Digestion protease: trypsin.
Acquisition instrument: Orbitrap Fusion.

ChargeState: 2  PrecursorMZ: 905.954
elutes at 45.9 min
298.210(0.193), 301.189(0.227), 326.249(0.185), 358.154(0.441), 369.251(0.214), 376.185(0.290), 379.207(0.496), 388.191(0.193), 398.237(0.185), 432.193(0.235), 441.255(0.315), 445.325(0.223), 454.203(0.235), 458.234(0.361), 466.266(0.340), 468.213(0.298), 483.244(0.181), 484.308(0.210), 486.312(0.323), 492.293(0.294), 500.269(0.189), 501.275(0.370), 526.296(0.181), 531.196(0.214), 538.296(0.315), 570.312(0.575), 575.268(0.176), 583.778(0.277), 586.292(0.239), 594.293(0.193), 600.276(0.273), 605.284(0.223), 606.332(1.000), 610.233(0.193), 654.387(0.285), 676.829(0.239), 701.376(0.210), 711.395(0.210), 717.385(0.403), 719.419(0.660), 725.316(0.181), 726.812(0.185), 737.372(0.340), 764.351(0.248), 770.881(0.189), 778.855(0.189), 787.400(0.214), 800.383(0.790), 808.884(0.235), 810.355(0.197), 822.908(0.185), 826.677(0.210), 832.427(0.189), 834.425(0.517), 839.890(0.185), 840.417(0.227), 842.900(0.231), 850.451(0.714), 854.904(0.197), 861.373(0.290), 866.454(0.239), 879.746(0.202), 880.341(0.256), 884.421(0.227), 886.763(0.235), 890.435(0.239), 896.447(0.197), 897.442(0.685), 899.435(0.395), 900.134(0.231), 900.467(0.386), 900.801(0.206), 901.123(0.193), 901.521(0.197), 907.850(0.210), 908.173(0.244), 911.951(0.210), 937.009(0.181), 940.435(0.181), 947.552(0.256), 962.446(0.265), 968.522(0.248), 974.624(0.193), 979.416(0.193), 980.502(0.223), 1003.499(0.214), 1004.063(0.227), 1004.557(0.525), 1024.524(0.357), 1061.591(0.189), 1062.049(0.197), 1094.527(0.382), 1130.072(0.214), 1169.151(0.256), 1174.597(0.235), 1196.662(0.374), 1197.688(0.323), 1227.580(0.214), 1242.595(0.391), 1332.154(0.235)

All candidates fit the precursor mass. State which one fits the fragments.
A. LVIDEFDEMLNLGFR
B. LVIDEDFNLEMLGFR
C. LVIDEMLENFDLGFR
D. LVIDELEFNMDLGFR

Candidate A: LVIDEFDEMLNLGFR.

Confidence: confident
Identified fragments: b3 at 326.25, y3 at 379.21, int. LNLG at 398.24, y4 at 492.29, b5 at 570.31, y5 at 606.33, y11-H2O++ at 676.83, b6 at 717.39, y6 at 719.42, y14-H2O++ at 840.42, y7 at 850.45, precursor-NH3++ at 897.44, y9 at 1094.53